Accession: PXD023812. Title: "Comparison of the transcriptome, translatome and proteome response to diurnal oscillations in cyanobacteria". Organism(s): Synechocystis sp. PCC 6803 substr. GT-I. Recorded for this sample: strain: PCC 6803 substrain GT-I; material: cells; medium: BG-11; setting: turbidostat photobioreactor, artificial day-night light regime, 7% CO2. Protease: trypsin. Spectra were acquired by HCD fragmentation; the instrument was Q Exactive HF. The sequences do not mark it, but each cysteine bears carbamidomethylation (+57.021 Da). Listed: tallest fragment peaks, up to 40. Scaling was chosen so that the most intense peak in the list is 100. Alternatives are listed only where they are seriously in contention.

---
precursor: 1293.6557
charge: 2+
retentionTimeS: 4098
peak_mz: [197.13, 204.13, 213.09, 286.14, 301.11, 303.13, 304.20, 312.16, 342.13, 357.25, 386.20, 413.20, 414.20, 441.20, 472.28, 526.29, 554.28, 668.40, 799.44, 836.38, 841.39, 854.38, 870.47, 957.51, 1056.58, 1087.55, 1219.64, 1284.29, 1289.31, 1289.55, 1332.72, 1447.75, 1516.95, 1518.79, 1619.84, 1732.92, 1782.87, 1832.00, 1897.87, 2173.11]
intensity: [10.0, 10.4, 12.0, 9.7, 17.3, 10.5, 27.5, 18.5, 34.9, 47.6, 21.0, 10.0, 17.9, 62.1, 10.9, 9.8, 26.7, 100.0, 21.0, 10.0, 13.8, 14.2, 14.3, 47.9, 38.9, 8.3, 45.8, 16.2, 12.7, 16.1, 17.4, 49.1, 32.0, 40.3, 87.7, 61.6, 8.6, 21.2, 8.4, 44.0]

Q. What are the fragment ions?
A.
| m/z | ion |
|---|---|
| 357.25 | y3 |
| 472.28 | y4 |
| 668.40 | y6 |
| 799.44 | y7 |
| 870.47 | y8 |
| 957.51 | y9 |
| 1056.58 | y10 |
| 1219.64 | y11 |
| 1332.72 | y12 |
| 1447.75 | y13 |
| 1518.79 | y14 |
| 1619.84 | y15 |
| 1732.92 | y16 |
| 1832.00 | y17 |
| 2173.11 | y20 |
| 286.14 | b3 |
| 414.20 | b5 |
| 854.38 | b9 |
| 836.38 | b9-H2O |
| 386.20 | a5 |
| 197.13 | int PV |
| 213.09 | int PD |
| 312.16 | int PVD |
| 342.13 | int PDE |
| 441.20 | int PDEV |
| 554.28 | int PDEVI |

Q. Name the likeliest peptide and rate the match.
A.
1. GLDGAPDEVITADLYVSAMPVDPLK, probability 99%

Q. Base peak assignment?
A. At m/z 668.40 the ion is y6, which denotes the last 6 residues (PVDPLK), charge 1+.

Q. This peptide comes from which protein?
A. Phytoene dehydrogenase (pds, P29273), residues 255 to 279.

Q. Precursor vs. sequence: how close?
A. Expected m/z 1293.6540; deviation +1.3 ppm.

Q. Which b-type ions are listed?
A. b3, b5 and b9.